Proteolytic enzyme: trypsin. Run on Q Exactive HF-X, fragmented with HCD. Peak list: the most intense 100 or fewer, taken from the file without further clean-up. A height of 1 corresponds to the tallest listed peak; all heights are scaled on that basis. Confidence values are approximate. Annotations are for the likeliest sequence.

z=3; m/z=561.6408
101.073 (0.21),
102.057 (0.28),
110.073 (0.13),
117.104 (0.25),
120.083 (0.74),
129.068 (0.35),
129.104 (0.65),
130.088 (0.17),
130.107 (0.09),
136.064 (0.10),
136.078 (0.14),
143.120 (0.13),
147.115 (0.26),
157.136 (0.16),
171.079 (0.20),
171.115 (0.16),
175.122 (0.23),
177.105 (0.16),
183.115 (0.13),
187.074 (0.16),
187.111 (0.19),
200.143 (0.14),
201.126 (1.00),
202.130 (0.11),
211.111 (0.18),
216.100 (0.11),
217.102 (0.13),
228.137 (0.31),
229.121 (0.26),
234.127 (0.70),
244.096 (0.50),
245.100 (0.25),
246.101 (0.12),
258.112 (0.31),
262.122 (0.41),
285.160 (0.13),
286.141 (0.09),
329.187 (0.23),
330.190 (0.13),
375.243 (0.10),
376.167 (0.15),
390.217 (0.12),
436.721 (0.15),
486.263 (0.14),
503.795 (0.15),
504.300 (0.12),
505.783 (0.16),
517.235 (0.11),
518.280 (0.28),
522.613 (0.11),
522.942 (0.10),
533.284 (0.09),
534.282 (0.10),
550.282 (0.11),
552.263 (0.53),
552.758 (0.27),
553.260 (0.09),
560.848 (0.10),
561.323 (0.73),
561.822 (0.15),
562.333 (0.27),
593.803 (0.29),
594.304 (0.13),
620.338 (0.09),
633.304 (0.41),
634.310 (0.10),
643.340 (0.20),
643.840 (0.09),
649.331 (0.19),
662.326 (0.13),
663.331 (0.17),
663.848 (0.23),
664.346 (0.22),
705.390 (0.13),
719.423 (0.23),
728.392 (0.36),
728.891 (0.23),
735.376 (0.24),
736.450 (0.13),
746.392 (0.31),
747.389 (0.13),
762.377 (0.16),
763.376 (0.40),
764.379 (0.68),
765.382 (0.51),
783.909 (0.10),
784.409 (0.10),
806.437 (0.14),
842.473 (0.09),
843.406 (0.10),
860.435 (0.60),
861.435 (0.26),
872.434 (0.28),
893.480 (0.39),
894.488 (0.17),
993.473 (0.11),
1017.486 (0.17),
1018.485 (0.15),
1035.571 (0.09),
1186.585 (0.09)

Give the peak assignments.
101.073 Q immonium, 110.073 H immonium, 175.122 y1, 200.143 a2, 211.111 b2-NH3, 228.137 b2, 285.160 b3, 375.243 y3, 436.721 y8++, 550.282 y11++, 593.803 y12++, 594.304 y12++ M+1, 643.340 y13++, 643.840 y13++ M+1, 728.392 y15++, 728.891 y15++ M+1, 735.376 y7, 746.392 b16-NH3++, 783.909 y16-NH3++, 784.409 y16-NH3++ M+1, 872.434 y8, 1035.571 b11

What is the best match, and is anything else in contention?
VQGLVSGAVHSTGDTVR (99%)

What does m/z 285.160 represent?
Ion: b3. m/z: 285.160. Corresponds to the first 3 residues (VQG), charge 1+.

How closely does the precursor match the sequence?
With a calculated m/z of 561.6322, the error comes to +15.3 ppm.

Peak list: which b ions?
b2, b3 and b11.

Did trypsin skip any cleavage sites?
Count: 0.